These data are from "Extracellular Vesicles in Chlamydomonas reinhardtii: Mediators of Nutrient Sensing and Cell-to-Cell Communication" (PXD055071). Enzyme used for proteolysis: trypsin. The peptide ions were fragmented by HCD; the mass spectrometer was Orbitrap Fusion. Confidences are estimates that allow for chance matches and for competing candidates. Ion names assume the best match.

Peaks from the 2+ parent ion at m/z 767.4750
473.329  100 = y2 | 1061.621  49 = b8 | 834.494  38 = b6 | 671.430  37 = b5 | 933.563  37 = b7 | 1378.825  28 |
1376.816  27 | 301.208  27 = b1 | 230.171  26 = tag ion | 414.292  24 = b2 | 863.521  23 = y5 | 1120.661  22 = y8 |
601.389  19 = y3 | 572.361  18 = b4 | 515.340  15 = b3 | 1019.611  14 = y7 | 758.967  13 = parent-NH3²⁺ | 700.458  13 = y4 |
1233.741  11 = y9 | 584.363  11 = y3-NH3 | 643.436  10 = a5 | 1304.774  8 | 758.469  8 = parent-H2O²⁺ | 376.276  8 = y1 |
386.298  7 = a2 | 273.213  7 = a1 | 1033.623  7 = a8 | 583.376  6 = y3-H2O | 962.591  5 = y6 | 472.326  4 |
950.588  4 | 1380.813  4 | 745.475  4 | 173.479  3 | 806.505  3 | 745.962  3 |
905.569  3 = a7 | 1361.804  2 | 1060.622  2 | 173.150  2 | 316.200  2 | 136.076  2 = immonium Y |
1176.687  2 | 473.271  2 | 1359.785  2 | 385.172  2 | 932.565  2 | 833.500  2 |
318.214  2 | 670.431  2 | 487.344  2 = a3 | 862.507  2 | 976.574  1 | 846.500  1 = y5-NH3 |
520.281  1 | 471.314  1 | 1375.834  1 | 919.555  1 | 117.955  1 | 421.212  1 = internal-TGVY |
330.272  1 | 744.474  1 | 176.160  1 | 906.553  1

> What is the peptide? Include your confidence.
[+229.1629]-AITGVYVQPK[+229.1629]
P(correct): 0.99

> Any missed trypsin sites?
There are none.

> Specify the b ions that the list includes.
b1, b2, b3, b4, b5, b6, b7 and b8.

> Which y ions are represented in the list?
y1, y2, y3, y4, y5, y6, y7, y8 and y9.

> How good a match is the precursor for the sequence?
m/z (calc) = 767.4739; error = +1.5 ppm.